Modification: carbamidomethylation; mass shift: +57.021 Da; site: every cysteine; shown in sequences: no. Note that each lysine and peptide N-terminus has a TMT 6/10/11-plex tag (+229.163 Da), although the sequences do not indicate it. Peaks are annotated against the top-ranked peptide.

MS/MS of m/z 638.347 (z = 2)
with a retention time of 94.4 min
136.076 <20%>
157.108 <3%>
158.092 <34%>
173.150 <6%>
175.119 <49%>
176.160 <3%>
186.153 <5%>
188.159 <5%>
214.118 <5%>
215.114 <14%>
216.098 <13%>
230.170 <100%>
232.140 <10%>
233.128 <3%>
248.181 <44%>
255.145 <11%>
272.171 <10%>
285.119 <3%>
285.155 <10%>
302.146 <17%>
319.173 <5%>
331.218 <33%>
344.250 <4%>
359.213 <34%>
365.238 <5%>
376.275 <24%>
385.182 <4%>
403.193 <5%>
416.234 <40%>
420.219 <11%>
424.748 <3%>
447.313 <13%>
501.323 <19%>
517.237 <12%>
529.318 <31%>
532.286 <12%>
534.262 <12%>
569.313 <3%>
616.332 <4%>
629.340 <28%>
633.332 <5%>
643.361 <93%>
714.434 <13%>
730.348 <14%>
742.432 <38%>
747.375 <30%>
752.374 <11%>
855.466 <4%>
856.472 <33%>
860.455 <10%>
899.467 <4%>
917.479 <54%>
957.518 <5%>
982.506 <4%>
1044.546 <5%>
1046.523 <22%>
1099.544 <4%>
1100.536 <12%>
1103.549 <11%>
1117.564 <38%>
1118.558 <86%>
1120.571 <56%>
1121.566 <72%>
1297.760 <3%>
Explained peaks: y1+ +R (175.119), y2+ +G (232.140), y3+ +S (319.173), y4+ +T (420.219), y5+ +N (534.262), y6+ +V (633.332), y7+ +N (747.375), y8+ +I (860.455), y9+ +G (917.479), b1+ +E (359.213), b2+ +G (416.234), b3+ +I (529.318), b4+ +N (643.361), b5+ +V (742.432), b6+ +N (856.472), b7+ +T (957.518), b8+ +S (1044.546), y1-H2O+ (157.108), y1-NH3+ (158.092), y2-NH3+ (215.114), y3-NH3+ (302.146), y4-NH3+ (403.193), y5-NH3+ (517.237), y7-NH3+ (730.348), y9-H2O+ (899.467), a1+ (331.218), a3+ (501.323), a5+ (714.434), precursor-H2O++ (629.340), NV internal (214.118), NT internal (216.098), GIN internal (285.155), whole tag (230.170)
Matches: {"EGINVNTSGR": "firm, 99%"}
Mods: only the fixed ones
Formula: C49[13C]4H91N16[15N]O19
Calculated monoisotopic mass: 1274.6782 Da
Share of listed intensity explained: 61%
Bond coverage: 9 of 9
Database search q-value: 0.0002
Species: Homo sapiens
Neutral mass: 1274.679 Da
Residues whose order the peaks leave open: none

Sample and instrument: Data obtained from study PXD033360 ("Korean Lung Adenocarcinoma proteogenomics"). Sample: Homo sapiens. The sample: material: lung tissue; clinical group: never-smoker lung adenocarcinoma without EGFR or ALK alteration; extract: tryptic peptides, high-pH reversed-phase fraction, global proteome; fraction: 1. The digestion used trypsin. Spectra from Q Exactive, fragmentation method HCD.